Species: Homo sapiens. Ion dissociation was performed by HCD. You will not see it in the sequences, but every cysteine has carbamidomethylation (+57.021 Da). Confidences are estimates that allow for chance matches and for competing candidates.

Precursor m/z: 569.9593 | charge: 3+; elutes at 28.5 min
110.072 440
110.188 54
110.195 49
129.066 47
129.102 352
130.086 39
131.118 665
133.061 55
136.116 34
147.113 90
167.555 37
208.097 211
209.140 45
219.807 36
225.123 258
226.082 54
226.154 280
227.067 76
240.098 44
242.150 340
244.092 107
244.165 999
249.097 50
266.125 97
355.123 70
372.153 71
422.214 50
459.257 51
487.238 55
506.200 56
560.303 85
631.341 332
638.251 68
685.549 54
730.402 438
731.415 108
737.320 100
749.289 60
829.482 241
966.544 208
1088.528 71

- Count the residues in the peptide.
  Number of residues: 15.

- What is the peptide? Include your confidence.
  LQDQQEHVVATSQPK, very high

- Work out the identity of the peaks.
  {"244.165": "y2", "110.072": "imm(H)", "730.402": "y7", "129.102": "y1-H2O", "242.150": "b2", "631.341": "y6", "226.154": "y2-H2O", "225.123": "b2-NH3", "829.482": "y8", "966.544": "y9", "244.092": "internal QD", "147.113": "y1", "560.303": "y5", "372.153": "internal QDQ", "459.257": "y4", "130.086": "y1-NH3"}

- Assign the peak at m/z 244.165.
  The signal at m/z 244.165 is annotated y2: the last 2 residues (PK), charge 1+.

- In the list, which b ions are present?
  b2.